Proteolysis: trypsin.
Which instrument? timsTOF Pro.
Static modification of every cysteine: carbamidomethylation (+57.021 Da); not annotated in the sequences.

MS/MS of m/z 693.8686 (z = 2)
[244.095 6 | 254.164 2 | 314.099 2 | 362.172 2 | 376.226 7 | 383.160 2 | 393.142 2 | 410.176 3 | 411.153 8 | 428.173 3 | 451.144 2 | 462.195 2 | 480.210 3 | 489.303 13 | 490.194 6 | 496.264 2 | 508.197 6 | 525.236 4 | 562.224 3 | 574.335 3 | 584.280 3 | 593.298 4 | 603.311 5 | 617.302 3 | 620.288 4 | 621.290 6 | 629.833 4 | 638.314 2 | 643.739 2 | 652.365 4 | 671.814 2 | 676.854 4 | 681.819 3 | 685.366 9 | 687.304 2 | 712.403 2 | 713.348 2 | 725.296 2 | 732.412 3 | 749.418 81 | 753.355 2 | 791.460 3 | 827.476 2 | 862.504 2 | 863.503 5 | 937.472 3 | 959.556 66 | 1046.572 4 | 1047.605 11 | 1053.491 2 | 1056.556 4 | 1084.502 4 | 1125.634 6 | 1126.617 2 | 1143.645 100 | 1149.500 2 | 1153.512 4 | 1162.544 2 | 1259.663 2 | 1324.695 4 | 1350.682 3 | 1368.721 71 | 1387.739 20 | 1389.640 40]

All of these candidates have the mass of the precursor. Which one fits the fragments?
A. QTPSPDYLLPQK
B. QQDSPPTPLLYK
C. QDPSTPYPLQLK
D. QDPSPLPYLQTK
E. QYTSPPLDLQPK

Best fit: D

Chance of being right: 99%
Marked peaks: 244.095 (b2), 376.226 (y3), 411.153 (b4-17), 428.173 (b4), 489.303 (y4), 508.197 (b5-17), 525.236 (b5), 603.311 (internal PYLQT), 621.290 (b6-17), 629.833 (y11^2+), 638.314 (b6), 652.365 (y5), 685.366 (precursor-17^2+), 712.403 (internal PLPYLQ), 749.418 (y6), 862.504 (y7), 959.556 (y8), 1046.572 (y9), 1125.634 (y10-18), 1126.617 (y10-17), 1143.645 (y10)